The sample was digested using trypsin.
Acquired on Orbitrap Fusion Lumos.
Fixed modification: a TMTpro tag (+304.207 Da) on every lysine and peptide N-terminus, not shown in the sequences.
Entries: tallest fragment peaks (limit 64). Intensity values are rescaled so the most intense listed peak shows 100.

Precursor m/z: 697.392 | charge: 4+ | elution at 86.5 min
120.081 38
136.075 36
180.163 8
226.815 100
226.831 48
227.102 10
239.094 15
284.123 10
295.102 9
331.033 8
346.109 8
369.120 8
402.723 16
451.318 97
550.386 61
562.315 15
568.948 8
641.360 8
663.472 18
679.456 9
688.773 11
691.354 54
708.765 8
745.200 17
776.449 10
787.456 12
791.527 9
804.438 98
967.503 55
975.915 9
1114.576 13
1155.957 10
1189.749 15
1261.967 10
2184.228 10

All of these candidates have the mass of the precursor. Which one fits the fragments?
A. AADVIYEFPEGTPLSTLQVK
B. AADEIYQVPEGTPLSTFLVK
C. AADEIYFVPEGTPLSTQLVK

C - AADEIYFVPEGTPLSTQLVK. How many b and y ions match? 6 for A, 7 for B and 11 for C.

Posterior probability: 0.99
Peak annotations: 804.438 b5, 451.318 y1, 550.386 y2, 967.503 b6, 691.354 b4, 120.081 F immonium, 136.075 Y immonium, 663.472 y3, 1189.749 y8, 562.315 b3, 1114.576 b7, 787.456 y12²⁺, 284.123 int(PEG), 776.449 a5, 227.102 int(PE), 791.527 y4